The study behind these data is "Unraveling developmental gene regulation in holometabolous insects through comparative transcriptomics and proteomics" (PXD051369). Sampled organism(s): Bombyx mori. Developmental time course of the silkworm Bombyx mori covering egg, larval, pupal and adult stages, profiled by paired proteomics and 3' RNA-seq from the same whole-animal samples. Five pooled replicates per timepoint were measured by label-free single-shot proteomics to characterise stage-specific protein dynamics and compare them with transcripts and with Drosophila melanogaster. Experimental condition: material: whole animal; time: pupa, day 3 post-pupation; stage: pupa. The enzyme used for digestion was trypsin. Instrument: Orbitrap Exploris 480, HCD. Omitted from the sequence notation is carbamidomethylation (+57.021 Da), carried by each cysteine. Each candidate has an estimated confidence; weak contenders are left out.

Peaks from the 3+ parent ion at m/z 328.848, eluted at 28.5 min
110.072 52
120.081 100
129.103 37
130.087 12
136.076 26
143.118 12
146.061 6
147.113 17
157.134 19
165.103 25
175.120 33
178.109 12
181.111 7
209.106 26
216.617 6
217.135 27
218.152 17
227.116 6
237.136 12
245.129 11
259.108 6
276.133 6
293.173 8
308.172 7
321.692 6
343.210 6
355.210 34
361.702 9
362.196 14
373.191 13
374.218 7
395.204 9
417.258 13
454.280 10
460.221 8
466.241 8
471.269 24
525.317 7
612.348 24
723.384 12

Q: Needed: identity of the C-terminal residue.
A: Lysine, K.

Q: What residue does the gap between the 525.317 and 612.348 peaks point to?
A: The observed gap, 87.031, agrees with the residue mass of serine (S), 87.032.

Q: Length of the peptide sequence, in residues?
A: 9 residues long.

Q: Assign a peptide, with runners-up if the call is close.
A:
* PFQSAVHAK, 0.99

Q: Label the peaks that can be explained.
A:
147.113 → y1
218.152 → y2
355.210 → y3
178.109 → y3 2+
454.280 → y4
525.317 → y5
612.348 → y6
245.129 → b2
373.191 → b3
460.221 → b4
129.103 → y1-H2O
130.087 → y1-NH3
723.384 → y7-NH3
361.702 → y7-H2O 2+
362.196 → y7-NH3 2+
227.116 → b2-H2O
217.135 → a2
209.106 → internal-HA
237.136 → internal-VH
276.133 → internal-FQ
308.172 → internal-AVH
395.204 → internal-SAVH
110.072 → imm(H)
120.081 → imm(F)

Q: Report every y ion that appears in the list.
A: y1, y2, y3, y4, y5 and y6.

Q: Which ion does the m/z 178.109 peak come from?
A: The peak at m/z 178.109 is the ion y3 2+, which here means the last 3 residues (HAK), charge 2+.

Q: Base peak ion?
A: The signal at m/z 120.081 corresponds to imm(F), namely the immonium ion of phenylalanine.

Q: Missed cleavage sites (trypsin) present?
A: Count: 0.